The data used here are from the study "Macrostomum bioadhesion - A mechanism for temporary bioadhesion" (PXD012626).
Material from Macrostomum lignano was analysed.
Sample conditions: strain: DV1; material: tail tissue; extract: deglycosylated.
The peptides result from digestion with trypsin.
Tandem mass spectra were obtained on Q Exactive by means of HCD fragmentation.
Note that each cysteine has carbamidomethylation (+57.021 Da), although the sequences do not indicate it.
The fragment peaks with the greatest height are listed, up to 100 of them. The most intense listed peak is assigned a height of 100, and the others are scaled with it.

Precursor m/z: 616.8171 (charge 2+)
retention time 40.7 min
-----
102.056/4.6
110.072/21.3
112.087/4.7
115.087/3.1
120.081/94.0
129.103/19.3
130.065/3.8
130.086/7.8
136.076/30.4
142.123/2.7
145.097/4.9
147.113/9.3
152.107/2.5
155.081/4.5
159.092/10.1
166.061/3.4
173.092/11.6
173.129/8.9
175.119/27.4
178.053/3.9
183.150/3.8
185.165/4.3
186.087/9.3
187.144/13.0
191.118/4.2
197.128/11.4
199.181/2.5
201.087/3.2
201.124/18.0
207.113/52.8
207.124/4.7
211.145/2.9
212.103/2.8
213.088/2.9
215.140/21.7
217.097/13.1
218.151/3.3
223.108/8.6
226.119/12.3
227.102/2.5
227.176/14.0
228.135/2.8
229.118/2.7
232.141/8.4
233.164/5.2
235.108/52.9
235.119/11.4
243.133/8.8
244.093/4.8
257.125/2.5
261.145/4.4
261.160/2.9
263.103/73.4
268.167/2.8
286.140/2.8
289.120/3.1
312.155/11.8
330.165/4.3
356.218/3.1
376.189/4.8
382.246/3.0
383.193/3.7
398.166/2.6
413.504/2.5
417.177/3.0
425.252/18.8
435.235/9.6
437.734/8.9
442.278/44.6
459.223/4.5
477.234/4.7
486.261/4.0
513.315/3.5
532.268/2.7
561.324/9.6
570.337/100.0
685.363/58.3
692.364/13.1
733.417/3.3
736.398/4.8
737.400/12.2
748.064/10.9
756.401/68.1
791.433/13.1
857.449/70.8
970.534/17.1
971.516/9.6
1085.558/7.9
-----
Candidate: FDITADGAPLGR
Chance of being right: 0.99
Mods: none; Formula: C54H85N15O18; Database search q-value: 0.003; Precursor neutral mass: 1231.620 Da; Peptide ends: one end was not made by the enzyme
Ion assignments: imm R-NH3 112.087 | imm F 120.081 | int TA-CO 145.097 | int TA-H2O 155.081 | int TA 173.092 | y1 175.119 | int PL-CO 183.150 | int IT-CO 187.144 | int IT-H2O 197.128 | int DI-CO 201.124 | int PL 211.145 | int IT 215.140 | int GAP 226.119 | int DI 229.118 | y2 232.141 | a2 235.108 | int ADG 244.093 | b2 263.103 | int PLG 268.167 | int DIT-H2O 312.155 | int DIT 330.165 | b3 376.189 | y4-NH3 425.252 | y4 442.278 | b4-H2O 459.223 | b4 477.234 | y5 513.315 | y6 570.337 | y7 685.363 | y8 756.401 | y9 857.449 | y10 970.534 | y11 1085.558